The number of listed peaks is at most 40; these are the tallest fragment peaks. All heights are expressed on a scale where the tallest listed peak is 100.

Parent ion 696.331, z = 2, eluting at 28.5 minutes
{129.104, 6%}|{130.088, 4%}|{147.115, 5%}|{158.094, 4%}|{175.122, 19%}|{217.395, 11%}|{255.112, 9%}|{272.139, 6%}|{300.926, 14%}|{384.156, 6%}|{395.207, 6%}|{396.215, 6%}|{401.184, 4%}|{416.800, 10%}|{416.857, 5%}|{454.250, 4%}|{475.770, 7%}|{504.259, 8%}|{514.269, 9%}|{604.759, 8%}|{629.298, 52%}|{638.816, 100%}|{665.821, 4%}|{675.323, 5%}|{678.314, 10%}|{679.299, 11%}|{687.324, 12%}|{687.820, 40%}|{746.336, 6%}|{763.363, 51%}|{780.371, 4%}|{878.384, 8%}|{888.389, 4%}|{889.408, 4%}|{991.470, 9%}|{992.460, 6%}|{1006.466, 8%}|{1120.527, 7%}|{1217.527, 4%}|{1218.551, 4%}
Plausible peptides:
- DRELDQMSGGQR, 99%
Modified residues: none | Molecular formula: C53H90N20O22S | Bond coverage: 7 of 11 | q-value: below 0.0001 | Observed mass: 1390.647 Da
Annotation:
y1	175.122
y5	504.259
y7	763.363
y8	878.384
y9	991.470
y10	1120.527
y11²⁺	638.816
b2	272.139
b3	401.184
b4	514.269
b5	629.298
b7	888.389
b11	1217.527
y1-NH3	158.094
y7-NH3	746.336
b2-NH3	255.112
b3-NH3	384.156
parent-H2O²⁺	687.324
parent-NH3²⁺	687.820

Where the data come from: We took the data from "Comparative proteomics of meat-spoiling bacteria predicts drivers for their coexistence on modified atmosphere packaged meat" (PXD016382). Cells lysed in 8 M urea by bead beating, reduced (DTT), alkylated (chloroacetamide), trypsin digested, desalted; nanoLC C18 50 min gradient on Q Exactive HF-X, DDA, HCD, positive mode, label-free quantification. Sample details: material: bacterial cells; medium: meat simulation medium; time: exponential growth phase. Proteolysis was carried out with trypsin. Fragmentation by HCD; spectra measured on Q Exactive HF-X.